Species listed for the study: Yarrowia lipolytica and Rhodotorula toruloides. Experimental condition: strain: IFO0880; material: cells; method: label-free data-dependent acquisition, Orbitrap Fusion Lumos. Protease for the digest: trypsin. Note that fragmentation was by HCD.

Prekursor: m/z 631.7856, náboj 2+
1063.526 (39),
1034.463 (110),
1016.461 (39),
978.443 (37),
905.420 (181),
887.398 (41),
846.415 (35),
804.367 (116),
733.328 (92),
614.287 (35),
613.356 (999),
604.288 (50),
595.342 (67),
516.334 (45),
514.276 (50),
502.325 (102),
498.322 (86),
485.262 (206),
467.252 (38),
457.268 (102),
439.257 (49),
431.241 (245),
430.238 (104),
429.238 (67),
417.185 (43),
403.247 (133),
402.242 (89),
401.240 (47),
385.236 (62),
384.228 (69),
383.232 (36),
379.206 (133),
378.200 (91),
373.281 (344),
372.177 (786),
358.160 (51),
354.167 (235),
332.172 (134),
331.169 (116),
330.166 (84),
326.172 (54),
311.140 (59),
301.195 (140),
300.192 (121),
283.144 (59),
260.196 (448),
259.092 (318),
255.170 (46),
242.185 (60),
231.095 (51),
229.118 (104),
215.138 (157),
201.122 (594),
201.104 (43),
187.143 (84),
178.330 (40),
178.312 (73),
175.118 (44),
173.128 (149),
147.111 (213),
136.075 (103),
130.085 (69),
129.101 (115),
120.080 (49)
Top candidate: DLETAEDQWR
Match confidence: 0.99
Alternatives: n/a
Mods: none | Formula: C53H79N15O21 | Share of listed intensity explained: 18% | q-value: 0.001 | Observed mass: 1261.557 Da
Assignments: 175.118 (y(1)); 201.122 (a(2)); 229.118 (b(2)); 330.166 (a(3)); 358.160 (b(3)); 604.288 (y(4)); 733.328 (y(5)); 804.367 (y(6)); 887.398 (y(7)-18); 905.420 (y(7)); 1016.461 (y(8)-18); 1034.463 (y(8))